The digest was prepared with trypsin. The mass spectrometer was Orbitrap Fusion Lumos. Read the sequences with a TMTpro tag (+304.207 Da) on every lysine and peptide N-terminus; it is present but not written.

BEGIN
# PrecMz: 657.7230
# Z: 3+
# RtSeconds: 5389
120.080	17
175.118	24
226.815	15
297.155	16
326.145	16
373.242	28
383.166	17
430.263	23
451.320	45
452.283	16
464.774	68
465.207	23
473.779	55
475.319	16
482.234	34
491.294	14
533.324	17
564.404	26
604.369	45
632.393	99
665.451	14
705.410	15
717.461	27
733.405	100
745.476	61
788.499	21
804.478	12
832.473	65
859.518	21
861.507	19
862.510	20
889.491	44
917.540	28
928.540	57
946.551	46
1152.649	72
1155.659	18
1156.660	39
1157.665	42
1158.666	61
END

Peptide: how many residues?
Peptide length = 11 residues.

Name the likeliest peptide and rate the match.
WILAEFNQTIK
Conf.: confident

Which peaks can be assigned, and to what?
imm F 120.080, y1 451.320, b1 491.294, y2 564.404, y3 665.451, b3 717.461, b4 788.499, b5 917.540

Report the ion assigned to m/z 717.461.
Identity of m/z 717.461: b3 - the first 3 residues (WIL), charge 1+.

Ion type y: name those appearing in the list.
y1, y2 and y3.

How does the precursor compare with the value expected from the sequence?
Theoretical m/z = 657.7235, thus error = -0.7 ppm.

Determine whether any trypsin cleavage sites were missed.
No.